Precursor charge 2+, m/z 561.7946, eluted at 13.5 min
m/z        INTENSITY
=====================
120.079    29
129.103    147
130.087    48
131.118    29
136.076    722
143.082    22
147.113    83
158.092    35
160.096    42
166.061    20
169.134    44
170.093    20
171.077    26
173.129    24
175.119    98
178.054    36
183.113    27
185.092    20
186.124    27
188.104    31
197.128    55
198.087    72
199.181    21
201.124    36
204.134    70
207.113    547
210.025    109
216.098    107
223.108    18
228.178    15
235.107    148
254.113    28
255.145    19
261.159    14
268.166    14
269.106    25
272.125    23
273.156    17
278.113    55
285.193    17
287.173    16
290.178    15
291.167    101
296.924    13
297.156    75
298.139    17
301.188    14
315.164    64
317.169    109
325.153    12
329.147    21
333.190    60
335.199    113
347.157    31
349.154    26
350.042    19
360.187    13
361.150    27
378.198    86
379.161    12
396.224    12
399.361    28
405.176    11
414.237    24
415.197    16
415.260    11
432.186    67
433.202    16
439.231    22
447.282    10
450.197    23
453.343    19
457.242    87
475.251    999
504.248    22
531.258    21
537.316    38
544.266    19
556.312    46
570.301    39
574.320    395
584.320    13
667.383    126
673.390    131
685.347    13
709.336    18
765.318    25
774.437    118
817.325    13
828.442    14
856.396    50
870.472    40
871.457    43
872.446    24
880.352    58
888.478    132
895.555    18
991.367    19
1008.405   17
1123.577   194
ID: AYNTVVPSSGK (secure)
Mods: none; Molecular formula: C49H79N13O17; Calculated monoisotopic mass: 1121.5717 Da; Intensity explained: 72%; Order not shown by the fragments: A1-Y2
Ion assignments: 475.25 y5, 136.08 Y immonium, 207.11 a2, 574.32 y6, 235.11 b2, 129.10 y1-H2O, 888.48 y9, 673.39 y7, 774.44 y8, 216.10 int NT, 291.17 y3, 457.24 y5-H2O, 378.20 y4, 147.11 y1, 297.16 int NTV-H2O, 198.09 int NT-H2O, 204.13 y2, 432.19 b4-H2O, 315.16 int NTV, 278.11 int YN, 197.13 int VP, 130.09 y1-NH3, 556.31 y6-H2O, 169.13 int VP-CO, 871.46 y9-NH3, 870.47 y9-H2O, 201.12 int TV, 188.10 int NT-CO, 254.11 int PSS-H2O, 183.11 int TV-H2O, 186.12 y2-H2O, 361.15 int YNT-H2O, 349.15 b3, 414.24 int NTVV, 173.13 int TV-CO, 272.13 int PSS, 450.20 b4, 329.15 int PSSG, 531.26 b5-H2O, 185.09 int PS, 273.16 y3-H2O, 360.19 y4-H2O, 379.16 int YNT

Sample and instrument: Protease used: trypsin. Acquisition was done on Q Exactive.